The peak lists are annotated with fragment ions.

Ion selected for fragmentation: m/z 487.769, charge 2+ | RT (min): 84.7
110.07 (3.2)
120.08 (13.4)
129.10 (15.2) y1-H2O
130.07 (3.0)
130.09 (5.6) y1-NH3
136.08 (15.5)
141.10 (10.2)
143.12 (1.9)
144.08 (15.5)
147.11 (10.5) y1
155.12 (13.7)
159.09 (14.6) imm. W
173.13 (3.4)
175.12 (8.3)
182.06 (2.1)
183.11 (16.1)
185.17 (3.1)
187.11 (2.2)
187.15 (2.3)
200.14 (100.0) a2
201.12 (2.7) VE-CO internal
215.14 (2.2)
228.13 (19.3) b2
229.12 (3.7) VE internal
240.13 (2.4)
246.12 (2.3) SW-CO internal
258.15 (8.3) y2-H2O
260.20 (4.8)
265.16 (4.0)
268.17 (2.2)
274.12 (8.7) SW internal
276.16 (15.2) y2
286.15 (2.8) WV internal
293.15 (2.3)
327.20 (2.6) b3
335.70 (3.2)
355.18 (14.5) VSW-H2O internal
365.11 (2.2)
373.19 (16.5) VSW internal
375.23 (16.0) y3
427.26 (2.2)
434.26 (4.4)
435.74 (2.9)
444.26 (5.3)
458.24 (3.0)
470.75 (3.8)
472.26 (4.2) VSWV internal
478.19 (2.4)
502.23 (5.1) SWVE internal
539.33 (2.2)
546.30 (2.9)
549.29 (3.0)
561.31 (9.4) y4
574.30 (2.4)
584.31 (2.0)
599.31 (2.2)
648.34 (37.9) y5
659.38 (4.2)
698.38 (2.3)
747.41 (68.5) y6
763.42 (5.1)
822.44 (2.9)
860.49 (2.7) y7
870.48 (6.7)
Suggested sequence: NIVSWVEK
Confidence: 0.99
PTMs: none
Monoisotopic mass: 973.5233 Da
Explained intensity: 66%
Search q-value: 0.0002
Protein: Rho GTPase-activating protein 29 (ARHGAP29, Q52LW3)
Location: 221-228
Taxon: Homo sapiens
Measured neutral mass: 973.523 Da

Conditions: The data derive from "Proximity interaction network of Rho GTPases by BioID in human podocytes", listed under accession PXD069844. Sampled organism(s): Homo sapiens. Sample details: material: immortalized podocytes, streptavidin pulldown; treatment: BioID bait Rac1; genotype: nucleotide-free mutant. The protease here was trypsin. Run on Orbitrap Fusion.